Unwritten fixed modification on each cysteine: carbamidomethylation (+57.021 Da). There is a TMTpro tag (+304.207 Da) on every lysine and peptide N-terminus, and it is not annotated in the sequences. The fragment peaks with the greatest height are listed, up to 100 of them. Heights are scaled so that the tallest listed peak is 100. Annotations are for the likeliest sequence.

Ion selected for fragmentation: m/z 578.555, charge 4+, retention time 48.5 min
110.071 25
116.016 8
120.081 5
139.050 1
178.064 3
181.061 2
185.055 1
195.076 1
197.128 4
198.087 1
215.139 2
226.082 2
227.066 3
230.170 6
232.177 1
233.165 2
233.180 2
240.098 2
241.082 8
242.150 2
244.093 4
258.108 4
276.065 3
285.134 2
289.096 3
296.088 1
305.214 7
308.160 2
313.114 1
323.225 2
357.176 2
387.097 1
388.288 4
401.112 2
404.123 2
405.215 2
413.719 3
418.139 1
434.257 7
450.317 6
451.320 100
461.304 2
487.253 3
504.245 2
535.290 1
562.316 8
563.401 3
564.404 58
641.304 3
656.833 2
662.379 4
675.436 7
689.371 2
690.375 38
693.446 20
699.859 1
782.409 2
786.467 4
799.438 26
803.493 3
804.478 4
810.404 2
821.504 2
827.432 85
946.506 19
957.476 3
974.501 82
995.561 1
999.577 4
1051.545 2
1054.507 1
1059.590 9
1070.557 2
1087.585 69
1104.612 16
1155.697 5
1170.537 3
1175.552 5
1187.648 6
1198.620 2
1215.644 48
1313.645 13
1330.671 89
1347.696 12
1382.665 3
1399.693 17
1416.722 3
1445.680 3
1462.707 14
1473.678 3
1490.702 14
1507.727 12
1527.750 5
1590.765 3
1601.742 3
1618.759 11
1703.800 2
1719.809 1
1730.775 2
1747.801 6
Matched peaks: y1 (451.320), y2 (564.404), y3 (693.446), y4 (821.504), b1 (434.257), b2 (562.316), b3 (690.375), b4 (827.432), b5 (974.501), b6 (1087.585), b7 (1215.644), b8 (1330.671), b9 (1490.702), b10 (1618.759), b11 (1747.801), y3-H2O (675.436), y4-H2O (803.493), y4-NH3 (804.478), b4-NH3 (810.404), b4-H2O^2 (405.215), b5-NH3 (957.476), b6-NH3 (1070.557), b6-H2O^2 (535.290), b7-NH3 (1198.620), b8-NH3 (1313.645), b8-H2O^2 (656.833), b9-NH3 (1473.678), b10-NH3 (1601.742), b11-NH3 (1730.775), a3 (662.379), a4 (799.438), a5 (946.506), a6 (1059.590), a7 (1187.648), a9 (1462.707), a10 (1590.765), a11 (1719.809), QE-H2O internal (240.098), LQ internal (242.150), QD internal (244.093), QE internal (258.108), DC internal (276.065), HF internal (285.134), CQ internal (289.096), LQD internal (357.176), QDC internal (404.123), CQE internal (418.139), FLQD internal (504.245), Imm-H (110.071), Imm-F (120.081), whole tag (305.214)
Match: EQQHFLQDCQELK
Estimated probability: 99%
Alternatives: none close
PTMs: only the fixed ones | Molecular formula: C88[13C]14H161N23[15N]4O31S | Intensity explained: 82% | Backbone bonds with an ion: 12 of 12 | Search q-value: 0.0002 | Taxon: Rattus norvegicus | Measured neutral mass: 2310.191 Da | Order taken from the database: none

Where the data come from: Sample origin: Rattus norvegicus. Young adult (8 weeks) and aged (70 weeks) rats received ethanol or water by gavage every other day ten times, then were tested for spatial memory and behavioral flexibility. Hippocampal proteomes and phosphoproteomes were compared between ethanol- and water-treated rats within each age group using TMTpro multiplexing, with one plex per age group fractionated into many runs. For digestion, trypsin was used. What were the spectra measured on? Q Exactive HF.